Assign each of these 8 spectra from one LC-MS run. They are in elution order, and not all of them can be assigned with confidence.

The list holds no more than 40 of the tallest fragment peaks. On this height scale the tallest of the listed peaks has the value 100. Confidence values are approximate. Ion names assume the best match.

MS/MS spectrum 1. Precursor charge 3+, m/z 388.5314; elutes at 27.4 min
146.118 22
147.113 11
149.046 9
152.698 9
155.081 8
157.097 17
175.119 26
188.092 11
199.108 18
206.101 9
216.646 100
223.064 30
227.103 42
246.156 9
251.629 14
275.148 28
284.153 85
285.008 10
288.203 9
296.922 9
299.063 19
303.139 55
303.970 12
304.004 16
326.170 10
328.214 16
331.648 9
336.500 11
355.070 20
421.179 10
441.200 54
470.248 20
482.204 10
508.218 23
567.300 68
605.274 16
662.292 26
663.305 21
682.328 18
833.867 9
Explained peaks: 175.119 is y1; 470.248 is y4; 567.300 is y5; 284.153 is y5^2; 682.328 is y6; 336.500 is y9^3; 157.097 is b2; 275.148 is y5-18^2; 326.170 is internal-VPE; 441.200 is internal-PEVD
Match: GVPEVDPGTHR (0.85)
Error: -0.6 ppm
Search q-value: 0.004
Protein's organism: Danio rerio
Observed mass: 1162.572 Da

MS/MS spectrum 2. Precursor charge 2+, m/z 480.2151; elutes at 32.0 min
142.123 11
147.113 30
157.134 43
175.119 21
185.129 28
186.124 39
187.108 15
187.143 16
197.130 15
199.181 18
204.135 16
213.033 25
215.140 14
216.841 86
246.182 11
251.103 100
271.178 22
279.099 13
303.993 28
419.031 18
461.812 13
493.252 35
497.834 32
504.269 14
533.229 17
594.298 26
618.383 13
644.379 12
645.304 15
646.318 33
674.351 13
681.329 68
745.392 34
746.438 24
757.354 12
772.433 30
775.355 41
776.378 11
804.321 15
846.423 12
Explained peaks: 175.119 is y1; 493.252 is y5; 594.298 is y6; 681.329 is y7; 279.099 is b2; 251.103 is a2
Match: DYSTGFGGR (0.75)
Observed mass: 958.416 Da

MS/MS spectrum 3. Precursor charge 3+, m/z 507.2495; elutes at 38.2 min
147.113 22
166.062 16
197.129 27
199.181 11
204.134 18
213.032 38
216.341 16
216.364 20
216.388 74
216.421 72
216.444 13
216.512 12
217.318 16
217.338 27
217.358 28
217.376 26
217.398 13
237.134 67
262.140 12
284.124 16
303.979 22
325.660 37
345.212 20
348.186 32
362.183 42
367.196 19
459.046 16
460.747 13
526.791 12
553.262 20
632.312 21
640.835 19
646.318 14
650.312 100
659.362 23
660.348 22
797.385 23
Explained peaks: 147.113 is y1; 204.134 is y2; 367.196 is y3; 553.262 is y5; 650.312 is y6; 325.660 is y6^2; 797.385 is y7; 237.134 is b2; 362.183 is b6^2; 632.312 is y6-18; 284.124 is internal-PGE
Match: VHVYSHFPGEYGK (0.90)
Error: +0.7 ppm
Observed mass: 1518.727 Da

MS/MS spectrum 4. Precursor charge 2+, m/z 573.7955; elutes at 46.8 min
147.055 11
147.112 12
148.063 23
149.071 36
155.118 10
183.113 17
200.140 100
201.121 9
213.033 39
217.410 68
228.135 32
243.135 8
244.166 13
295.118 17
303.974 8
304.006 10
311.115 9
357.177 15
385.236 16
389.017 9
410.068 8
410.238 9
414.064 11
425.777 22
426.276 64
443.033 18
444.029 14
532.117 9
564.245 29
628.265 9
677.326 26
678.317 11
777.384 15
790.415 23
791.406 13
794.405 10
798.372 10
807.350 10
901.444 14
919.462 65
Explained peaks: 147.112 is y1; 564.245 is y4; 677.326 is y5; 790.415 is y6; 919.462 is y7; 228.135 is b2; 357.177 is b3; 901.444 is y7-18; 200.140 is a2
Match: NIELIC(cam)QEK (0.85)
Error: +1.2 ppm
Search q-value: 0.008
Observed mass: 1145.576 Da

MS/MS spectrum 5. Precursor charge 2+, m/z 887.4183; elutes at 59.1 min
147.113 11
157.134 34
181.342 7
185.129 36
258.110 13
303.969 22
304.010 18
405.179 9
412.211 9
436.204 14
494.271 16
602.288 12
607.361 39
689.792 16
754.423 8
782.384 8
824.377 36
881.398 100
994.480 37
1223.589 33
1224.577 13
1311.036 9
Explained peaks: 147.113 is y1; 436.204 is y4; 824.377 is y8; 881.398 is y9; 994.480 is y10; 1223.589 is y12; 258.110 is b3-18; 405.179 is b4-18
Match: STSFQTQLGPSGFDSSK (0.90)
Error: +0.2 ppm
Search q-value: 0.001
Protein's organism: Danio rerio
Observed mass: 1772.822 Da

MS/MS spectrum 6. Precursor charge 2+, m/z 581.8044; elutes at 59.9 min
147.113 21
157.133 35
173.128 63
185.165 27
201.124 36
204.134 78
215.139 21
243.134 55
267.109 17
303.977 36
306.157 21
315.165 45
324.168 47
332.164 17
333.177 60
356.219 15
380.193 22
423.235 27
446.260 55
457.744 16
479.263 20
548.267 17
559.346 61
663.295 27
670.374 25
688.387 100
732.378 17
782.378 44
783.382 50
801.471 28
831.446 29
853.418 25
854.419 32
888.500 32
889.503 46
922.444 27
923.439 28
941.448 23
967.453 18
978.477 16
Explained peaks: 147.113 is y1; 732.378 is y6; 831.446 is y7; 978.477 is y8; 332.164 is b3; 157.133 is a2
Match: AIM(ox)VEVDLEK (0.70)
Observed mass: 1161.594 Da
Further peaks fit a co-eluting peptide: VSHVSTGGGASLELLEGK (3+), giving 204.134 is y2; 324.168 is b3; 333.177 is y3; 423.235 is b4; 446.260 is y4; 559.346 is y5; 688.387 is y6; 782.378 is b9; 801.471 is y7; 853.418 is b10; 888.500 is y8

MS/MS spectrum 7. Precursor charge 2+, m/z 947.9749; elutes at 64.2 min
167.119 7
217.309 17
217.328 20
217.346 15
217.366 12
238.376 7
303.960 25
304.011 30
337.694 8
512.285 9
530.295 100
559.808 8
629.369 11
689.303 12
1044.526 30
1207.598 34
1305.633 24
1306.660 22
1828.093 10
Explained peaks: 530.295 is y5; 629.369 is y6; 1044.526 is y11; 1207.598 is y12; 1306.660 is y13; 512.285 is y5-18
Match: DSVSSLVYGGTAEVPQTGK (0.90)
Error: +1.7 ppm
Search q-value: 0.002
Protein's organism: Danio rerio
Observed mass: 1893.935 Da

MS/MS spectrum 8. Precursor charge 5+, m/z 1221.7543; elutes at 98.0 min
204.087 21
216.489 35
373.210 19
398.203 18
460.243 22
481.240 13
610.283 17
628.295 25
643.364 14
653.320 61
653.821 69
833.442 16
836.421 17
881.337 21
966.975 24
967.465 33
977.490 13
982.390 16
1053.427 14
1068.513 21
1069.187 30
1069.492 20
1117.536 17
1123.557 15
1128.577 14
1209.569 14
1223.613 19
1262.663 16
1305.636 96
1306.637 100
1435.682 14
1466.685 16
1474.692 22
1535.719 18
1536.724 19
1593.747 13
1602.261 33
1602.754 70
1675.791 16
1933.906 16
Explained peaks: no assignments
Match: no peptide assigned
Observed mass: 6103.735 Da

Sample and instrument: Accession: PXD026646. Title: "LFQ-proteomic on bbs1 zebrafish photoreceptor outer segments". Taxon: Danio rerio. Sample conditions: material: photoreceptor outer segments (retina); genotype: bbs1 knockout; time: adult, 5 months; extract: sucrose gradient enriched outer segments. Digestion of the proteins employed trypsin. These are HCD spectra acquired on Q Exactive HF.